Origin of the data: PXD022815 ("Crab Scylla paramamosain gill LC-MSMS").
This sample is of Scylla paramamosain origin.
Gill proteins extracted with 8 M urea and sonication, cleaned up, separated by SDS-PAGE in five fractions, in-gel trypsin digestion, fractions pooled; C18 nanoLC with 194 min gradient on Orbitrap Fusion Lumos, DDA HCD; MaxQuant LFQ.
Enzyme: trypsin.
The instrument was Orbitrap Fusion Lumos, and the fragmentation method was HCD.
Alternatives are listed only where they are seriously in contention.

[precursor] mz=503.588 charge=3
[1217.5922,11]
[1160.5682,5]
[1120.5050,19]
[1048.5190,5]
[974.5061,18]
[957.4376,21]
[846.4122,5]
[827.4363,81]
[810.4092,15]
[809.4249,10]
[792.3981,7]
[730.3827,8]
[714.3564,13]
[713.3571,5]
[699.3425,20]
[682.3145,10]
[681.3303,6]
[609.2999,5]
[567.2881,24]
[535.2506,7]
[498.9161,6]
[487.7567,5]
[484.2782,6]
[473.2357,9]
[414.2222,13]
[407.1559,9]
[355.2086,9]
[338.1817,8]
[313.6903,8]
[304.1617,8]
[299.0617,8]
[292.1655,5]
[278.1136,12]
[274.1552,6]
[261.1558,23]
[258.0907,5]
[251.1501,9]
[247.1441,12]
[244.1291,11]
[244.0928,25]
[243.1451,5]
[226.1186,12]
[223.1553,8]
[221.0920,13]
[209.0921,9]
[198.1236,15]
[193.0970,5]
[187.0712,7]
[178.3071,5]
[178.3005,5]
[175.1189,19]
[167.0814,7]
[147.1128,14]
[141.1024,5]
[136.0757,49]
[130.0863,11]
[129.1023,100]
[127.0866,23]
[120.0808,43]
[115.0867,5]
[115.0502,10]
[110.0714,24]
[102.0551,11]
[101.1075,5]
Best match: KYGGEFPTRPDNK (confidence 99%)
Modifications: none; Formula: C67H101N19O21; Bond coverage: 9 of 12; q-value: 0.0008; Observed mass: 1507.742 Da; Stretches of unproven order: K1-Y2, G4-E5, T8-R9
Marked peaks: 101.1075 -> a_1, 102.0551 -> imm(E), 115.0502 -> internal GG, 120.0808 -> imm(F), 129.1023 -> y_1-18, 130.0863 -> y_1-17, 136.0757 -> imm(Y), 147.1128 -> y_1, 187.0712 -> internal GE, 193.0970 -> internal YG-28, 221.0920 -> internal YG, 243.1451 -> y_2-18, 244.0928 -> internal GGE, 244.1291 -> y_2-17, 261.1558 -> y_2, 274.1552 -> b_2-18, 278.1136 -> internal YGG, 292.1655 -> b_2, 355.2086 -> internal PTR, 407.1559 -> internal YGGE, 414.2222 -> y_7^2, 473.2357 -> y_4, 487.7567 -> y_8^2, 535.2506 -> b_5, 567.2881 -> b_10^2, 609.2999 -> y_11^2, 681.3303 -> internal PTRPDN, 682.3145 -> b_6, 713.3571 -> y_6-17, 730.3827 -> y_6, 809.4249 -> y_7-18, 810.4092 -> y_7-17, 827.4363 -> y_7, 974.5061 -> y_8, 1160.5682 -> y_10, 1217.5922 -> y_11